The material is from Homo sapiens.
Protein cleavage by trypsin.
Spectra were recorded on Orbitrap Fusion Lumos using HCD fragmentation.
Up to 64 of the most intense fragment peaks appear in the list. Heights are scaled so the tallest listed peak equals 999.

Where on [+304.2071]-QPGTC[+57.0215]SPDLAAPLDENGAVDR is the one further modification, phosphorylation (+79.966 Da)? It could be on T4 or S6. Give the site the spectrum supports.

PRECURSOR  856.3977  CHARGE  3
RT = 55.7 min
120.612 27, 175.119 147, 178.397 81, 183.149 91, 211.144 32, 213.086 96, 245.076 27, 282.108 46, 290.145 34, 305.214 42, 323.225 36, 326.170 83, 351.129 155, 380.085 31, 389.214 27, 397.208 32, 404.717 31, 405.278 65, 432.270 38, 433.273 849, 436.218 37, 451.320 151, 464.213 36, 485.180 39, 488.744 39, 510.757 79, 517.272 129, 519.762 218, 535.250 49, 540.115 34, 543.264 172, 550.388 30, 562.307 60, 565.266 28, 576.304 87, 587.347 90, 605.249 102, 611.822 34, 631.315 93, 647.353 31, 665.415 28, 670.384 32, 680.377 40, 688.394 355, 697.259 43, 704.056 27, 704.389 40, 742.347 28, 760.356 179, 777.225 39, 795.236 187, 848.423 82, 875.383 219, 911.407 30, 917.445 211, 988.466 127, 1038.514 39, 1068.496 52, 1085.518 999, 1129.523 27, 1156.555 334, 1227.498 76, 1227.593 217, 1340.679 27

The site of modification is S6; the peptide is [+304.2071]-QPGTC[+57.0215]S[+79.9663]PDLAAPLDENGAVDR. b4 at 688.394 and b5 at 848.423 can be matched with the modification on S6, but not with it on T4.

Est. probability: 99%
Annotation: y1 = 175.119 | y2 = 290.145 | y3 = 389.214 | y5 = 517.272 | y6 = 631.315 | y7 = 760.356 | y8 = 875.383 | y9 = 988.466 | y10 = 1085.518 | y10²⁺ = 543.264 | y11 = 1156.555 | y12 = 1227.593 | y13 = 1340.679 | b1 = 433.273 | b3 = 587.347 | b4 = 688.394 | b5 = 848.423 | b8 = 1227.498 | y7-H2O = 742.347 | y10-NH3 = 1068.496 | b4-H2O = 670.384 | b6-H3PO4 = 917.445 | b8-H3PO4 = 1129.523 | a1 = 405.278 | internal-PL-CO = 183.149 | internal-PL = 211.144 | internal-PD = 213.086 | internal-DE = 245.076 | internal-PDL = 326.170 | internal-S[+79.9663]PD = 380.085 | internal-PDLA = 397.208 | internal-C[+57.0215]S[+79.9663]PD = 540.115 | tag ion = 305.214